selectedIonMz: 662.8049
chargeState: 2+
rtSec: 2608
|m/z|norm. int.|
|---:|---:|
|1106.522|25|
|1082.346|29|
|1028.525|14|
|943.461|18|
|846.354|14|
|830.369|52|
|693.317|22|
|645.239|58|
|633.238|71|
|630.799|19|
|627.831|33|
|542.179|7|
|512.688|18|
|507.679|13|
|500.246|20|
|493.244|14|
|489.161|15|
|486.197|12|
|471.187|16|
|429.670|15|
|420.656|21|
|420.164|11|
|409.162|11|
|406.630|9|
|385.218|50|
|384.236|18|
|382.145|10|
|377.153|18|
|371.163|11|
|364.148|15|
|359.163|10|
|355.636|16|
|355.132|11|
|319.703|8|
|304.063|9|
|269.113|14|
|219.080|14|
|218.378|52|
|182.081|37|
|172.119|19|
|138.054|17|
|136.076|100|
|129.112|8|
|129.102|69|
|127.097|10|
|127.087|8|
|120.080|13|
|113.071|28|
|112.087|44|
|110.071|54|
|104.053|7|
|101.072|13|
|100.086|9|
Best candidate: AM[Oxidation]YLHRPEEY (confident)
Calculated monoisotopic mass: 1323.5918 Da | Error: +2.6 ppm | Share of listed intensity explained: 33% | Cleavages seen: 5 of 9 | From protein: Ubiquitin-conjugating enzyme E2 H (UBE2H, P62256) | Location: 128-137 | Protein's organism: Homo sapiens | Precursor neutral mass: 1323.595 Da | Order not fixed by the main ion series: A1-M2, R6-E9
Peaks accounted for:
136.076: imm. Y
110.071: imm. H
830.369: y6
112.087: imm. R-NH3
182.081: y1
1106.522: y8
693.317: y5
630.799: p-CH4SO++
943.461: y7
219.080: b2
382.145: b3
129.112: imm. R
104.053: imm. M

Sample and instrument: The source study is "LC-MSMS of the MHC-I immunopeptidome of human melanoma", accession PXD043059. The sample derives from Homo sapiens. The sample: extract: MHC class I immunoprecipitated peptides. Prep note: protease digestion skipped. The instrument was orbitrap.